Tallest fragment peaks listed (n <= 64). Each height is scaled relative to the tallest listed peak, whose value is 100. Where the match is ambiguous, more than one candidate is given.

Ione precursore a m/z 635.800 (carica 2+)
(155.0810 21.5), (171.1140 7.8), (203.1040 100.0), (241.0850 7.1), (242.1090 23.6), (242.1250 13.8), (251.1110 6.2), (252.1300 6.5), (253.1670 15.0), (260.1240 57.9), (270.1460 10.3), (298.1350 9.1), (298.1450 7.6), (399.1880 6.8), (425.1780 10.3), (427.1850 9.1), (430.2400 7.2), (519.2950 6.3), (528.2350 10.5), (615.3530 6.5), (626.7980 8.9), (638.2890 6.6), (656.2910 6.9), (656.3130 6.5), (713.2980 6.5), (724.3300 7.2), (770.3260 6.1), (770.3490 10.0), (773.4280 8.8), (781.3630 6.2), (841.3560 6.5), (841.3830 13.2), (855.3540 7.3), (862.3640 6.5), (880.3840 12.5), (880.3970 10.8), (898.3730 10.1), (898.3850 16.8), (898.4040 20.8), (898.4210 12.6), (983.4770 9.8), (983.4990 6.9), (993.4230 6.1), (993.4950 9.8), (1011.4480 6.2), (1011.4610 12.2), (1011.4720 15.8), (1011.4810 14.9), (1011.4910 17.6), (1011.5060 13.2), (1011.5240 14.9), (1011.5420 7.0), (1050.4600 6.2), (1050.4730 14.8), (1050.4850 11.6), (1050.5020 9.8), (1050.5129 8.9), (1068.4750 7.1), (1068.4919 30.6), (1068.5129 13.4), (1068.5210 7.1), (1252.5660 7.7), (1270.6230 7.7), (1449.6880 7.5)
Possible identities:
1. TPAEEGAGGAGLGPS, 0.99
Mods: none
Chemical formula: C52H83N15O22
Theoretical neutral mass: 1269.5837 Da
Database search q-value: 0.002
Species: Homo sapiens
Order taken from the database: T1-A3, G6-A7, P14-S15
What each peak is:
- 155.0810: int GP
- 171.1140: a2+
- 203.1040: y2+
- 242.1090: y3-H2O+
- 252.1300: b3-H2O+
- 260.1240: y3+
- 270.1460: b3+
- 399.1880: b4+
- 427.1850: int PAEE
- 528.2350: b5+
- 626.7980: p-H2O++
- 638.2890: b7-H2O+
- 656.2910: b7+
- 713.2980: b8+
- 770.3260: b9+
- 841.3560: b10+
- 880.3840: b11-H2O+
- 898.3850: b11+
- 983.4770: a12+
- 1011.4720: b12+
- 1050.4850: b13-H2O+
- 1068.4919: b13+

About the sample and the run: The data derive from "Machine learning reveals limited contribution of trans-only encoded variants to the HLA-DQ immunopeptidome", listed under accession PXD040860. The material is from Homo sapiens. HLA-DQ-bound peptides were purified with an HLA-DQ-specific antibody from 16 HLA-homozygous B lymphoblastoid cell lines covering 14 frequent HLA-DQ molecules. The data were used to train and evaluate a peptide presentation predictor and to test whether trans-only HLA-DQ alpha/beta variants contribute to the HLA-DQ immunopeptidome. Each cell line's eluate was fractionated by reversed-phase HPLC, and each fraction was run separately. Sample conditions: run type: fraction series; strain: IHW09090; material: HLA-homozygous B lymphoblastoid cells; medium: RPMI with 15% fetal bovine serum and sodium pyruvate; extract: HLA-DQ-bound peptides (SPVL3 antibody affinity eluate); fraction: RP-HPLC fraction 16. Was there a digestion step? No, the peptides were measured without protease treatment. Instrument = TripleTOF 5600.